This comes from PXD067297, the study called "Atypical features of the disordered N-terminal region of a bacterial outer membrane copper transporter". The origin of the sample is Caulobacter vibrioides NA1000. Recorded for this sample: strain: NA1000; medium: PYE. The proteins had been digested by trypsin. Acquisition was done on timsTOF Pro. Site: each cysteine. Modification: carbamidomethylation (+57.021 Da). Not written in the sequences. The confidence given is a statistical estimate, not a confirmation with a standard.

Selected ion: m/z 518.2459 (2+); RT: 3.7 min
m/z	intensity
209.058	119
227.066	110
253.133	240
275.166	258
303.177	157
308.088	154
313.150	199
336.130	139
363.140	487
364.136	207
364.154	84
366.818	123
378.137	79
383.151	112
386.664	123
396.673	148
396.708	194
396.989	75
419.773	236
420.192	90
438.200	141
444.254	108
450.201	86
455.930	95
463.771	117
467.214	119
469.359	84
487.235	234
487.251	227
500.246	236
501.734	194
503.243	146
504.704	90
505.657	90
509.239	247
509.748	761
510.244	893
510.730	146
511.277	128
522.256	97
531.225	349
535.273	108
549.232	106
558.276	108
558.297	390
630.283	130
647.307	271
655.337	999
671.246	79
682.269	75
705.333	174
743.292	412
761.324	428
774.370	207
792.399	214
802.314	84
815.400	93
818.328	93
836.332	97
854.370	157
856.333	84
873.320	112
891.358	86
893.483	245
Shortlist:
* QDHPAPDGAK (confidence 0.99)
Calculated monoisotopic mass: 1034.4781 Da
Precursor mass error: -0.8 ppm
Explained intensity: 33%
Cleavages seen: 6 of 9
From protein: Non-motile and phage-resistance protein (pleC, P37894)
Residues: 508-517
Taxon: Caulobacter vibrioides
Order not fixed by the main ion series: Q1-D2, P6-D7, A9-K10
Fragment annotation:
- 275.17: y3
- 487.25: y5
- 558.30: y6
- 655.34: y7
- 792.40: y8
- 396.71: y8++
- 549.23: b5
- 761.32: b7
- 818.33: b8
- 227.07: b2-NH3
- 363.14: b3-H2O
- 531.23: b5-H2O
- 509.24: p-H2O++
- 438.20: int(PAPDG)